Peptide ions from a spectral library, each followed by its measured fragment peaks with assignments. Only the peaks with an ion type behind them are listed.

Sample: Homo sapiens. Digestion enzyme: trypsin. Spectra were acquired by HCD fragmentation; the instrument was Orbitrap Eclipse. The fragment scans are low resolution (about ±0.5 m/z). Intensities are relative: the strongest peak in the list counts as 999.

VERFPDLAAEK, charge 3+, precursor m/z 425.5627
120.11	538	F immonium
129.13	715	y1-18
147.13	824	y1
201.15	807	a2
229.15	866	b2
258.14	464	y2-18
276.18	329	y2
347.24	366	y3
385.19	322	b3
418.26	535	y4
523.75	248	y9(2+)
531.29	289	y5
532.29	459	b4
588.26	674	y10(2+)
744.38	999	b6
745.29	416	b6 13C
Probability: 99%

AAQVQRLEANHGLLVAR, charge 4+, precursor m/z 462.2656
157.08	247	y1-18
175.07	197	y1
345.27	242	y3
383.33	400	y7(2+)
440.68	736	y8(2+)
458.36	443	y4
459.21	111	y4 13C
493.19	264	y13(3+)
568.78	878	y15(3+)
571.42	289	y5
592.67	273	y16(3+)
628.44	999	y6
629.37	332	y6 13C
765.46	124	y7
788.42	136	y14(2+)
Probability: 99%

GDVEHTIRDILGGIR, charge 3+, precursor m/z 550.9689
173.08	200	b2
175.17	203	y1
272.11	167	b3
402.12	154	y4
417.94	468	y11(3+)
450.18	129	y8(2+)
506.81	202	y9(2+)
512.21	263	b9(2+)
515.18	269	y5
532.19	428	y14(3+)
545.10	614	p-18(3+)
557.35	541	y10(2+)
568.80	158	b10(2+)
626.35	999	y11(2+)
682.29	354	b13(2+)
690.32	995	y12(2+)
739.83	393	y13(2+)
Probability: 99%